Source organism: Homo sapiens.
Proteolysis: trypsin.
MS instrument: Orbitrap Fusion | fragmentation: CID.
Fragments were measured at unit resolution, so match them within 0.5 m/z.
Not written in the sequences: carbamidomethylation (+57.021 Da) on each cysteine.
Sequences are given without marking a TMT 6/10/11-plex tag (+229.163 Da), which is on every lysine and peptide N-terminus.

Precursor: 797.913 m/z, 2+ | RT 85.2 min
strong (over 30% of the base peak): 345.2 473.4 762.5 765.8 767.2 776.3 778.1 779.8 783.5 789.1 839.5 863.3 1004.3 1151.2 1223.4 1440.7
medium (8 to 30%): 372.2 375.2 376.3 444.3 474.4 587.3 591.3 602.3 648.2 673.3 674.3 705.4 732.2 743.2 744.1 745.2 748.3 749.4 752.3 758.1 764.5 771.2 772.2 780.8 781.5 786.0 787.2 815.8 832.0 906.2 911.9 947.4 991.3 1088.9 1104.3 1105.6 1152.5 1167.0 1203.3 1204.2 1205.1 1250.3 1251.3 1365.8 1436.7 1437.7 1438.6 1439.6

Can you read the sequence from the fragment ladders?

The precursor appears at m/z 797.913 with charge 2+; its neutral mass is 1593.811 Da.

y series, read from the C-terminus, beginning at water plus a proton (19.018):
y(n) 732.2: +713.2 = an open gap
y(n) 947.4: +215.2 = maybe N + T, or Q + S; order not shown
y(n) 1004.3: +56.9 = G
y(n) 1151.2: +146.9 = F
y(n) 1250.3: +99.1 = V
From the end of the y ladder to the whole peptide (MH+): 344.5 = D with the terminal +229.16

From a start of one proton (1.007), the b ions read from the N-terminal end:
b1 345.2: +344.2 = D with the terminal +229.16
b2 444.3: +99.1 = V
b3 591.3: +147.0 = F
b4 648.2: +56.9 = G
b5 749.4: +101.2 = T
b6 863.3: +113.9 = N
b7 991.3: +128.0 = Q
b8 1104.3: +113.0 = L/I
b9 1203.3: +99.0 = V
Delta mass, final b ion to full peptide (MH+ minus water): 373.5 = an open gap

The steps fix DVFGTNQLV[373.5 Da], where a mass stands for residues that they leave open. L = Leu or Ile.

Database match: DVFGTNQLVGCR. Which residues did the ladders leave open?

The gap of 373.5 is GC[Carbamidomethyl]R, calculated 373.153.
The peptide's calculated mass is 1593.814 Da.

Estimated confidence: 99%
Marked peaks:
y6 732.2
y8 +TN 947.4
y9 +G 1004.3
y10 +F 1151.2
y11 +V 1250.3
b1 +D 345.2
b2 +V 444.3
b3 +F 591.3
b4 +G 648.2
b5 +T 749.4
b6 +N 863.3
b7 +Q 991.3
b8 +L 1104.3
b9 +V 1203.3
p-H2O(2+) 789.1
b9 M+1 1204.2
y11 M+1 1251.3